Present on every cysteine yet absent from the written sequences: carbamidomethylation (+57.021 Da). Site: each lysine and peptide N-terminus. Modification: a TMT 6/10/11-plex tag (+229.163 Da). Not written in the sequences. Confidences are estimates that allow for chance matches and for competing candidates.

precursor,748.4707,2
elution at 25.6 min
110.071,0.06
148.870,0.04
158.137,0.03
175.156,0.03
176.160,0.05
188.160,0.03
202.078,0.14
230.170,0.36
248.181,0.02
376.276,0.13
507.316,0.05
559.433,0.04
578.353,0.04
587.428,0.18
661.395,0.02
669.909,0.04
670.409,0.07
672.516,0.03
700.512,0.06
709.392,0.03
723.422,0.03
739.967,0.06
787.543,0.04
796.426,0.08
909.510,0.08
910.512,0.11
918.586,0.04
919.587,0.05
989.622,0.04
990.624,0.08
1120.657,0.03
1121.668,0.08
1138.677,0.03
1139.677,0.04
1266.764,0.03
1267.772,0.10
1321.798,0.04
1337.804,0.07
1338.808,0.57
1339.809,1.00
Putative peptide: KISMAMK - 0.99
Chemical formula: C58[13C]12H125N12[15N]3O15S2 | Calculated monoisotopic mass: 1494.9235 Da | Precursor mass error: +2.3 ppm | Explained intensity: 31% | Cleavages seen: 6 of 6 | Neutral mass: 1494.927 Da | Order not shown by the fragments: none
Fragment assignments:
tag ion: 230.170
b(1): 587.428
y(1): 376.276
y(5): 796.426
y(6): 909.510
b(2): 700.512
y(2): 507.316
a(1): 559.433
b(5): 989.622
y(3): 578.353
b(4): 918.586
b(3): 787.543
b(6): 1120.657
a(2): 672.516
y(4): 709.392

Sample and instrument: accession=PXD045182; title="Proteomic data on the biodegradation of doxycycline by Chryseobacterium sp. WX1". Taxonomy: Chryseobacterium sp. P567. The sample: strain: WX1; material: cells; time: 24 h; medium: doxycycline degradation medium. Peptides were generated by digestion with trypsin. Spectra from Orbitrap Exploris 480, fragmentation method HCD.